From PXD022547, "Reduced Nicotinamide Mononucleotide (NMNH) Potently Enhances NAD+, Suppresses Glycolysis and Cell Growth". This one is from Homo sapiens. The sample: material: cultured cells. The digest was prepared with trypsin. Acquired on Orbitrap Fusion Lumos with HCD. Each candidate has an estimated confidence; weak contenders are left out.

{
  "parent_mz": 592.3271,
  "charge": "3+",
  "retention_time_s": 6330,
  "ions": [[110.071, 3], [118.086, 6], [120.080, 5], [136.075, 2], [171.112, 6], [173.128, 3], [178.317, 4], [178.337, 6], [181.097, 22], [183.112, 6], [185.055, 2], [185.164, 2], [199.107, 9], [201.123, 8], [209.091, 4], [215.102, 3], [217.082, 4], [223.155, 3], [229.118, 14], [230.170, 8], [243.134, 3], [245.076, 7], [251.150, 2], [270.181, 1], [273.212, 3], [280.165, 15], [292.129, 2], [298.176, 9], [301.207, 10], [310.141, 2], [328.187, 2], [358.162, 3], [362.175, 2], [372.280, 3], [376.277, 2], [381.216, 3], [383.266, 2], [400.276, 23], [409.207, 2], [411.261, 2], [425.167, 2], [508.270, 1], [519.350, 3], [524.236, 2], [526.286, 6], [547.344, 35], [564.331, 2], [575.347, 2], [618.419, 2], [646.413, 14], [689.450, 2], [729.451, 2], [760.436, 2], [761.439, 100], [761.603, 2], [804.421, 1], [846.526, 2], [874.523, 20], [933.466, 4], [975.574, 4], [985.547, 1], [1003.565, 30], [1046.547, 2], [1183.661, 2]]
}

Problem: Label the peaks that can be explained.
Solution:
- 118.086: y1
- 301.207: b1
- 400.276: b2
- 547.344: b3
- 646.413: b4
- 761.439: b5
- 874.523: b6
- 1003.565: b7
- 229.118: y2-18
- 985.547: b7-18
- 1183.661: b9-18
- 273.212: a1
- 372.280: a2
- 519.350: a3
- 618.419: a4
- 846.526: a6
- 975.574: a7
- 171.112: int(PT-28)
- 173.128: int(TV-28)
- 181.097: int(PT-18)
- 183.112: int(TV-18)
- 199.107: int(PT)
- 201.123: int(TV)
- 215.102: int(VD)
- 217.082: int(DE-28)
- 243.134: int(LE)
- 245.076: int(DE)
- 280.165: int(PTV-18)
- 298.176: int(PTV)
- 328.187: int(VDL)
- 358.162: int(DLE)
- 411.261: int(PTVI)
- 526.286: int(PTVID)
- 120.080: immonium F
- 230.170: cleaved tag

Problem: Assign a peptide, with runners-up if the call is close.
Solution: [+229.1629]-AVFVDLEPTVIDEV
Est. probability: 99%

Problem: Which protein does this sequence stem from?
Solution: Tubulin alpha-1A chain (TUBA1A, Q71U36), residues 65 to 78; it is shared, with other genes numbering 2.

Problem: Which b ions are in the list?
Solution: b1, b2, b3, b4, b5, b6 and b7.

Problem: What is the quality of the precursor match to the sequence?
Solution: The mass error is -0.5 ppm, as the calculated m/z is 592.3274.